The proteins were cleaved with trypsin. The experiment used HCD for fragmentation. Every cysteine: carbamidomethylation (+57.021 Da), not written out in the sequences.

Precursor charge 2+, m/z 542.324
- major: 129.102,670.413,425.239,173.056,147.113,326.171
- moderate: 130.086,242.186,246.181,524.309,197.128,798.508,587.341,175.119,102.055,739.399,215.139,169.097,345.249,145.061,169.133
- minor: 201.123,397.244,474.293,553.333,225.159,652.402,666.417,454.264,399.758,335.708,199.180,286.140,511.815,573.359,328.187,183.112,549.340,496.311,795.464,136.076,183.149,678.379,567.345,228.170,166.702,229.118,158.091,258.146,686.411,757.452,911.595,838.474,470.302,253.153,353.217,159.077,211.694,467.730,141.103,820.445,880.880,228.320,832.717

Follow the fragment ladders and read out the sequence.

With m/z 542.324 and charge 2+, the precursor has a neutral mass of 1082.633 Da.

y ladder (C-terminus first), start = water + proton (19.018):
y1 147.113: +128.095 = K
y2 246.181: +99.068 = V
y3 345.249: +99.068 = V
y4 474.293: +129.044 = E
y5 573.359: +99.066 = V
y6 670.413: +97.054 = P
y7 798.508: +128.095 = K
y8 911.595: +113.087 = L/I
The last y ion falls 172.05 short of MH+, which corresponds to a gap that fits D + G (order open)

The b-ion series, read from the N-terminus, with a start of 1.007 (one proton):
b? 173.056: +172.049 = a gap that fits D + G (order open)
b? 286.140: +113.084 = L/I
b? 739.399: +453.259 = an unread stretch
b? 838.474: +99.075 = V
From the final b ion to the whole peptide (MH+ minus water): 227.16 = a gap that fits A + R, or K + V (order open)

Together the steps give [172.049 Da]LKPVEVVK, with each open stretch written as its mass. Any L could be I.

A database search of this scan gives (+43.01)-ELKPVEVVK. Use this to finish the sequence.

172.049: (+43.01)-E, 172.048 by calculation
The peptide's calculated mass is 1082.634 Da.

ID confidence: 99%
Fragment matches:
mz,ion
102.055,immonium E
129.102,y1-H2O
130.086,y1-NH3
145.061,a1
147.113,y1
173.056,b1
228.170,y2-H2O
246.181,y2
258.146,a2
286.140,b2
326.171,int PVE
328.187,int VEV
335.708,y6 2+
345.249,y3
399.758,y7 2+
425.239,int PVEV
454.264,int KPVE
474.293,y4
524.309,int PVEVV
573.359,y5
652.402,y6-H2O
670.413,y6
739.399,b6
798.508,y7
838.474,b7
911.595,y8